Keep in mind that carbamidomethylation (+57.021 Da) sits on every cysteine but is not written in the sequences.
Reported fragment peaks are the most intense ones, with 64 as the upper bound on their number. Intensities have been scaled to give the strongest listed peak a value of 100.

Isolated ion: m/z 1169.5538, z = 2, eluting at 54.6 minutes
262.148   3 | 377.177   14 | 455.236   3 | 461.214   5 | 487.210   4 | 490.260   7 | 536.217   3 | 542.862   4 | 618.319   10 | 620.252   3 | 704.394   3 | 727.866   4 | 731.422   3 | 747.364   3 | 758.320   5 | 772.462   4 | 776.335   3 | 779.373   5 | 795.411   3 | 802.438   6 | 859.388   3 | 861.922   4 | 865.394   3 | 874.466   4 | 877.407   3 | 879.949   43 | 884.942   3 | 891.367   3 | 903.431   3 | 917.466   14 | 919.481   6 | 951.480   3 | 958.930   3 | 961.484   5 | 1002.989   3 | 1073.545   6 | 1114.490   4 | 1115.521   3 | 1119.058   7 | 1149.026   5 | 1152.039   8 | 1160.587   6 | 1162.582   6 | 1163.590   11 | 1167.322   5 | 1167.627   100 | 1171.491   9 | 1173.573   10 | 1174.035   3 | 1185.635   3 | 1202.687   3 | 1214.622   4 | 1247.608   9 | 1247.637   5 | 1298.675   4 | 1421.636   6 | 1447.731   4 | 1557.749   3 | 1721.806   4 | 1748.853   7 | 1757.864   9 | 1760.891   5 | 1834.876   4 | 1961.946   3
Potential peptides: {"SAATSSN(deam)GVDSLSSGVDALQISDR": "90%"}
Molecular formula: C93H156N28O42 | Monoisotopic mass: 2337.0932 Da | Intensity explained: 18% | Cleavages seen: 9 of 23 | Neutral mass: 2337.093 Da
What each peak is:
y3	377.177
b6-18	487.210
y4	490.260
y5	618.319
b7	620.252
b9	776.335
y7	802.438
b10	891.367
y8	917.466
y11	1160.587
b16	1421.636
y14	1447.731

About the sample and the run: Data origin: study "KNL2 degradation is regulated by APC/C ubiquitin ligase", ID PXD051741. Sample species: Arabidopsis thaliana. Conditions of this sample: extract: IgG bead affinity purification, in-gel tryptic digest. Digestion: trypsin. The mass spectrometer was maXis.